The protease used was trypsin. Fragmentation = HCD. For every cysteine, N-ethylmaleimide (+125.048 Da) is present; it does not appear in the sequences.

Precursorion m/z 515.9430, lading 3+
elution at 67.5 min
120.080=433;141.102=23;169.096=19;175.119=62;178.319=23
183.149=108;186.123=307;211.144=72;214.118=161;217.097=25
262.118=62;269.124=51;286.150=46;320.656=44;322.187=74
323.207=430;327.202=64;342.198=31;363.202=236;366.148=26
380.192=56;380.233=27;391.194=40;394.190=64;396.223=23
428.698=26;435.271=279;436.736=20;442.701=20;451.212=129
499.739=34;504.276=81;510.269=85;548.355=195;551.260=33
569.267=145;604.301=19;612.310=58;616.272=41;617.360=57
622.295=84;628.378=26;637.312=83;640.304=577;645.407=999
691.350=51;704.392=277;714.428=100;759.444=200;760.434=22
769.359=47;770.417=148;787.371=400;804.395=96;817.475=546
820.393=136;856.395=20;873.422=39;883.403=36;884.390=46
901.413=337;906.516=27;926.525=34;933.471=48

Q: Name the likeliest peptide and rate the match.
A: ERPGEAFNPLLFR
Certainty: 0.99
Competing matches: none found

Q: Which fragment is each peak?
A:
120.08  imm(F)
175.12  y1+
183.15  PL-CO internal
211.14  PL internal
262.12  FN internal
269.12  b2-NH3+
286.15  b2+
320.66  b6++
322.19  y2+
323.21  y5++
380.23  y6++
394.19  b7++
435.27  y3+
442.70  b8-NH3++
451.21  b8++
499.74  b9++
510.27  precursor-NH3+++
548.36  y4+
551.26  b5-H2O+
569.27  b5+
612.31  a6+
616.27  PGEAFN internal
622.30  b6-H2O+
628.38  y5-NH3+
640.30  b6+
645.41  y5+
759.44  y6+
769.36  b7-H2O+
787.37  b7+
873.42  a8+
883.40  b8-H2O+
884.39  b8-NH3+
901.41  b8+
906.52  y7+
Likely co-fragmented peptide: NVLSILSER (2+, m/z 515.80): b2+ 214.12, b3+ 327.20, y3+ 391.19, y4+ 504.28, y5+ 617.36, y6+ 704.39, y7+ 817.48